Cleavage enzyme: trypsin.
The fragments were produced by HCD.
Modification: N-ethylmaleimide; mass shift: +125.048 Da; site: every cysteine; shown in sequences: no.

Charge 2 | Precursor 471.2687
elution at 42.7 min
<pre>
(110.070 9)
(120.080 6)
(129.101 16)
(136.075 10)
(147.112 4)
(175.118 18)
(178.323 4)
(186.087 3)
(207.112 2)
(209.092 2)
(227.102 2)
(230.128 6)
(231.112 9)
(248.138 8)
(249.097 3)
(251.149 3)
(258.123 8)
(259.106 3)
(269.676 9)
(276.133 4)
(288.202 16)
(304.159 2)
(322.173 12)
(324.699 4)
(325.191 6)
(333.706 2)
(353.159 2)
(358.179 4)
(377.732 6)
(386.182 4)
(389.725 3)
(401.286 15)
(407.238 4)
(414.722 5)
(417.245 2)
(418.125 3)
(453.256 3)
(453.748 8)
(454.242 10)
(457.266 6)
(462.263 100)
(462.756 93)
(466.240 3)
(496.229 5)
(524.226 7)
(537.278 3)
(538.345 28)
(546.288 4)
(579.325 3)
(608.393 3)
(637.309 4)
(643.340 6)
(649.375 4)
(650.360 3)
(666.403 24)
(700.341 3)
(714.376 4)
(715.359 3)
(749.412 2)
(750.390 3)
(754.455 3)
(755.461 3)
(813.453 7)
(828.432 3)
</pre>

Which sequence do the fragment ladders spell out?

The precursor has m/z 471.2687 and charge 2+, which gives a neutral mass of 940.523 Da.

For the y series, read from the C-terminus and start from water plus a proton (19.018):
y1 175.118: +156.100 = R
y2 288.202: +113.084 = L/I
y3 401.286: +113.084 = L/I
y4 538.345: +137.059 = H
y5 666.403: +128.058 = Q
MH+ minus the last y ion: 275.13 = a gap consistent with F + Q, or K + M(+15.99)

What the steps support is (275.13 Da)QHLLR; they leave the rest open. L stands for leucine or isoleucine, which have the same mass.

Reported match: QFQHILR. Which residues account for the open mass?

QF accounts for the 275.13 gap (calc. 275.127).
Its calculated mass is 940.524 Da, and the precursor gives 940.523.

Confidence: confident, 99%
Peaks accounted for:
175.12 y1
288.20 y2
401.29 y3
538.35 y4
269.68 y4^2+
666.40 y5
333.71 y5^2+
407.24 y6^2+
276.13 b2
649.38 y5-NH3
325.19 y5-NH3^2+
258.12 b2-H2O
259.11 b2-NH3
386.18 b3-H2O
524.23 b4-NH3
637.31 b5-NH3
749.41 b6-H2O
750.39 b6-NH3
248.14 a2
462.26 p-H2O^2+
462.76 p-NH3^2+
251.15 int. HI
110.07 H immonium
120.08 F immonium